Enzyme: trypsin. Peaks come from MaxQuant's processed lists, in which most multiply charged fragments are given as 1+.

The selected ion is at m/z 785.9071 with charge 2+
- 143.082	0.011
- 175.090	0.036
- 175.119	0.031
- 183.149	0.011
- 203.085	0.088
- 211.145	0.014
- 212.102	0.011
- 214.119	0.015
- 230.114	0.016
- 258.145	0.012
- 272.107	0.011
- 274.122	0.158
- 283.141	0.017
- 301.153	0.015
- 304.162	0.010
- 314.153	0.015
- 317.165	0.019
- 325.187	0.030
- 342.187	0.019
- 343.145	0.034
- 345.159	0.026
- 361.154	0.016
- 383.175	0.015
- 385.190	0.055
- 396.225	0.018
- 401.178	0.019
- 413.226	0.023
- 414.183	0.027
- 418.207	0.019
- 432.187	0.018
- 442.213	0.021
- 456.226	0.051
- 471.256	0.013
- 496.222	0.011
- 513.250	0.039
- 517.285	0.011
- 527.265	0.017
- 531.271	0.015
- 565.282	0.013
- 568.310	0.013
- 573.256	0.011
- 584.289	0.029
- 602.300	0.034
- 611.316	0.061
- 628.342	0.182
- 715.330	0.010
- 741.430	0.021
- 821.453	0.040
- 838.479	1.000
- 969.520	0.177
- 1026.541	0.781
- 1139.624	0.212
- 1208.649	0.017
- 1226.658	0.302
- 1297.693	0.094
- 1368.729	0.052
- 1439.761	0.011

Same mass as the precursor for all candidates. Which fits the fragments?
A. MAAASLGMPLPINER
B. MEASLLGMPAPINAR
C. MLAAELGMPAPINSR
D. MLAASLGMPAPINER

Candidate A.

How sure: almost certain
What each peak is: 838.479 (y7+), 1026.541 (y9+), 1226.658 (y11+), 1139.624 (y10+), 628.342 (y5+), 969.520 (y8+), 274.122 (b3+), 1297.693 (y12+), 203.085 (b2+), 611.316 (y5-NH3+), 1368.729 (y13+), 821.453 (y7-NH3+), 175.090 (a2+), 602.300 (b7+), 175.119 (y1+), 325.187 (int PIN), 584.289 (b7-H2O+), 414.183 (b5-H2O+), 345.159 (b4+), 741.430 (y6+), 342.187 (int MPL), 418.207 (y3+), 401.178 (y3-NH3+), 317.165 (a4+), 432.187 (b5+), 527.265 (b6-H2O+), 1208.649 (y11-H2O+), 230.114 (int AAS), 214.119 (int AAA), 301.153 (int AAAS), 211.145 (int PL), 258.145 (int SLG), 212.102 (int AAS-H2O), 143.082 (int AA), 183.149 (int PL-CO), 1439.761 (y14+), 715.330 (b8-H2O+), 304.162 (y2+)